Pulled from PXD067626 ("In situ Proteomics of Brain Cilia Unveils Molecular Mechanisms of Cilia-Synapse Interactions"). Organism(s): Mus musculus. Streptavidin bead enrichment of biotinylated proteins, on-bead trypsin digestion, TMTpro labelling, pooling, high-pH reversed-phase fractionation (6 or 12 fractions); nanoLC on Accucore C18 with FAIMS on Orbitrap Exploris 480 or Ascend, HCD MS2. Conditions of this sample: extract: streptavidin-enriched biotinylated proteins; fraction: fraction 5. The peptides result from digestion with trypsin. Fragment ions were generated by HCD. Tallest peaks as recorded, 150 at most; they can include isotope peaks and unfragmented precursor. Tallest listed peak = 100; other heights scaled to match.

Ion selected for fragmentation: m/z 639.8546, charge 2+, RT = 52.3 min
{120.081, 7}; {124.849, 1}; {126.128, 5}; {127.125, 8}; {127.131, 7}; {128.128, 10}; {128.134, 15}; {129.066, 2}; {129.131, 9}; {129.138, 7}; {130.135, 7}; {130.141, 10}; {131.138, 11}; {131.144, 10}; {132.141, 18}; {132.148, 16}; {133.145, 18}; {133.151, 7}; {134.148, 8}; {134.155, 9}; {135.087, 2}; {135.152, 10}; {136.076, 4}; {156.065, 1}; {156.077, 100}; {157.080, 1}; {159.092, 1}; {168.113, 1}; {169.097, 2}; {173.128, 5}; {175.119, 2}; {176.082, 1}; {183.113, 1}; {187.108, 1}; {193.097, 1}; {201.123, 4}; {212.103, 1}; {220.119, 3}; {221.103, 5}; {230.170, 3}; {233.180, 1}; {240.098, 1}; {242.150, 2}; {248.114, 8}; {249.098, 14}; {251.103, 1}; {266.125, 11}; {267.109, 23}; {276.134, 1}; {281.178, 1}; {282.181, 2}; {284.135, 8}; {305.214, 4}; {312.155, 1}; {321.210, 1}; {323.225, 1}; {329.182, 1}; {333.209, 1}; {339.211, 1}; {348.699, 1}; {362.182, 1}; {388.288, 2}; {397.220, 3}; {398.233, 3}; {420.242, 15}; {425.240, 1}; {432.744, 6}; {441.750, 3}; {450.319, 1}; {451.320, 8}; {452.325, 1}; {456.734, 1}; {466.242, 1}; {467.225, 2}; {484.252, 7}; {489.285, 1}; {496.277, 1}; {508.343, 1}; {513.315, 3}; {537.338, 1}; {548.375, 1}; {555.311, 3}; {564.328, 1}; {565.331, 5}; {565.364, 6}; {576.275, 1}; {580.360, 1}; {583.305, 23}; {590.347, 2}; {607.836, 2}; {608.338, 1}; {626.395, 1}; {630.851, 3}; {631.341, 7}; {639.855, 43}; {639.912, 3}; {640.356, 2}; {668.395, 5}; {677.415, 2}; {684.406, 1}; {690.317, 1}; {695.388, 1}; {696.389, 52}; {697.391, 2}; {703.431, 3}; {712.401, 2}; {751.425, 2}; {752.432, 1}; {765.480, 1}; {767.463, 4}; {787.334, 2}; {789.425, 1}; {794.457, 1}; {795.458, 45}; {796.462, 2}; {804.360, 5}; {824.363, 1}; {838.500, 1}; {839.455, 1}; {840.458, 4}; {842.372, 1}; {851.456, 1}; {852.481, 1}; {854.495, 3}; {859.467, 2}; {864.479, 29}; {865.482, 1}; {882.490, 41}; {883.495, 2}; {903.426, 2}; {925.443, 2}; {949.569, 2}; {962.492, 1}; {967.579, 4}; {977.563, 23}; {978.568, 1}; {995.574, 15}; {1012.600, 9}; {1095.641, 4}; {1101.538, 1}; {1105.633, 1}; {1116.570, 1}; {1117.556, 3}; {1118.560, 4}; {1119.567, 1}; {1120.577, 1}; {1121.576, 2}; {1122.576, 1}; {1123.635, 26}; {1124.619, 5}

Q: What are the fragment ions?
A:
y1 +H: 156.077
y2 +Q: 284.135
y3 +L: 397.220
y4 +S: 484.252
y7 +YLV: 859.467
b1 +(+304.21)-D: 420.242
b2 +Y: 583.305
b3 +L: 696.389
b4 +V: 795.458
b5 +S: 882.490
b6 +L: 995.574
b7 +Q: 1123.635
y2-H2O: 266.125
y2-NH3: 267.109
y4-H2O: 466.242
y4-NH3: 467.225
b5-H2O: 864.479
b6-H2O: 977.563
a2: 555.311
a3: 668.395
a4: 767.463
a5: 854.495
a6: 967.579
a7: 1095.641
precursor-H2O 2+: 630.851
precursor-NH3 2+: 631.341
precursor 2+: 639.855
internal VS-H2O: 169.097
internal SL-CO: 173.128
internal SL-H2O: 183.113
internal VS: 187.108
internal SL: 201.123
internal LQ: 242.150
internal SLQ: 329.182
imm(Y): 136.076
tag ion: 305.214
reporter: 126.128
reporter: 127.125
reporter: 127.131
reporter: 128.128
reporter: 128.134
reporter: 129.131
reporter: 129.138
reporter: 130.135
reporter: 130.141
reporter: 131.138
reporter: 131.144
reporter: 132.141
reporter: 132.148
reporter: 133.145
reporter: 133.151
reporter: 134.148
reporter: 134.155
reporter: 135.152
y1 isotope: 157.080
precursor 2+ isotope: 640.356
b3 isotope: 697.391
b4 isotope: 796.462
b5-H2O isotope: 865.482
b5 isotope: 883.495
b6-H2O isotope: 978.568

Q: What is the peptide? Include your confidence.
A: (+304.21)-DYLVSLQH
Assignment confidence: 0.99